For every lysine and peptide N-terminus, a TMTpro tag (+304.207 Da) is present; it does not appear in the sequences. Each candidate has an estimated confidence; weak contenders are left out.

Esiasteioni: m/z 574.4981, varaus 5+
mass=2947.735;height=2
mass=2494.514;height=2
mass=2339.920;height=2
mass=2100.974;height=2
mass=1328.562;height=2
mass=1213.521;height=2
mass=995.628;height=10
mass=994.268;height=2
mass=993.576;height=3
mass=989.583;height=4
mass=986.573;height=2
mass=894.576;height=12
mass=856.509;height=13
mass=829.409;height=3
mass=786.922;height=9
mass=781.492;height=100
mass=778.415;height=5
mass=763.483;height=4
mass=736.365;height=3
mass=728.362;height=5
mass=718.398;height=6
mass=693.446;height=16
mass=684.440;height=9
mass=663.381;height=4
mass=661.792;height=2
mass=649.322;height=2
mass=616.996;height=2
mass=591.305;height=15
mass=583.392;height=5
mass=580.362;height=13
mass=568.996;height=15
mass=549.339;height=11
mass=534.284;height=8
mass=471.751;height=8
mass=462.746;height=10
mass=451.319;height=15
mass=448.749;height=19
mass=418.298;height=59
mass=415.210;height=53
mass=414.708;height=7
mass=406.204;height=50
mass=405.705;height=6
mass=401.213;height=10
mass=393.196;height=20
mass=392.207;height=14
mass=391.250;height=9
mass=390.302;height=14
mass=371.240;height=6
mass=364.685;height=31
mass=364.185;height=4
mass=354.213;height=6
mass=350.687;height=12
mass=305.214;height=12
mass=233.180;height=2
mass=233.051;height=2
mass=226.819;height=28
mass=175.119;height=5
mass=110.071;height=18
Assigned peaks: y1 = 451.319, y2 = 580.362, y3 = 693.446, y4 = 856.509, y5 = 993.576, y10^2 = 718.398, y11^2 = 786.922, b1 = 418.298, b2 = 549.339, b3 = 663.381, b4 = 778.415, a1 = 390.302, imm H = 110.071, intact tag = 305.214
Proposed peptide: IMNDENFQHGGTNIHYLEK (99%)
Mods: only the fixed ones; Elemental formula: C114[13C]14H196N30[15N]4O38S; Monoisotopic mass: 2867.4522 Da; Explained intensity: 27%; Backbone bonds with an ion: 11 of 18; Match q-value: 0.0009; Residues the ladder does not order: E5-Q8, G10-I14

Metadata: Peptides were produced with trypsin as the protease. Data were collected on Orbitrap Fusion Lumos.